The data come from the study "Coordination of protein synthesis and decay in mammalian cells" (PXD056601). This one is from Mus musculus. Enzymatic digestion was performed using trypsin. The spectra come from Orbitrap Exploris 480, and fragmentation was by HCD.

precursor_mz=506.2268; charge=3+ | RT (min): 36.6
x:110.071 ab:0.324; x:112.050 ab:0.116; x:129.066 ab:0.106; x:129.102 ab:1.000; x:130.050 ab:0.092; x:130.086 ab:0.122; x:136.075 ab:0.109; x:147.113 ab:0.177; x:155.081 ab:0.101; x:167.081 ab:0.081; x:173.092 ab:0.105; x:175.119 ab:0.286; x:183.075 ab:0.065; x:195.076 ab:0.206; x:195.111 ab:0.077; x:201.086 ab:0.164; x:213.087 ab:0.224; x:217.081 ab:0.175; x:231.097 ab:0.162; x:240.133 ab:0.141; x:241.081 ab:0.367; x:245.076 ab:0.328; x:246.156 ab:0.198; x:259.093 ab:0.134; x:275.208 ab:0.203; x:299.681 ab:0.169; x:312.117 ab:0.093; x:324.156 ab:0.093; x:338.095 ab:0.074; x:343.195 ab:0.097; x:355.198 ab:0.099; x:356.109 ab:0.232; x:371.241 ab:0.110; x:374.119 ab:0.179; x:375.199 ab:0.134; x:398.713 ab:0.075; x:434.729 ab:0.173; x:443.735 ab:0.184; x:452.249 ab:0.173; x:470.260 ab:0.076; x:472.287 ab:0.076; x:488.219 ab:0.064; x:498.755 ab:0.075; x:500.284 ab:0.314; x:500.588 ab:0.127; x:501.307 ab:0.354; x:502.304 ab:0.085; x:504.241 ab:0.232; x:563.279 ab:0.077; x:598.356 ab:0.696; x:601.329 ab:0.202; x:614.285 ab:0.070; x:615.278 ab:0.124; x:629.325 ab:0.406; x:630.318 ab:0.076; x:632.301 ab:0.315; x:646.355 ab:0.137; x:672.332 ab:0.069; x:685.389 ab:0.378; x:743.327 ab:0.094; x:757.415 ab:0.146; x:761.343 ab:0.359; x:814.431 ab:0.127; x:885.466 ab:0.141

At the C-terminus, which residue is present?
Lysine [K].

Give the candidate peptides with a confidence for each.
EEDEEAESPPEKK
Probability: 0.99

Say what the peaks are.
129.102: y1-H2O | 130.086: y1-NH3 | 147.113: y1 | 231.097: a2 | 241.081: b2-H2O | 259.093: b2 | 275.208: y2 | 299.681: y5 2+ | 324.156: PPE internal | 343.195: y6 2+ | 355.198: PEK internal | 356.109: b3-H2O | 374.119: b3 | 398.713: y7-H2O 2+ | 434.729: y8-NH3 2+ | 452.249: PPEK internal | 498.755: y9-H2O 2+ | 501.307: y4 | 563.279: y10-H2O 2+ | 598.356: y5 | 685.389: y6 | 814.431: y7 | 885.466: y8
Likely co-fragmented peptide: RTLEEKEQEEAR, 3+, precursor 506.59. Ions: 175.119: y1 | 246.156: y2 | 371.241: b3 | 375.199: y3 | 500.284: b4 | 504.241: y4 | 629.325: b5 | 632.301: y5 | 757.415: b6 | 761.343: y6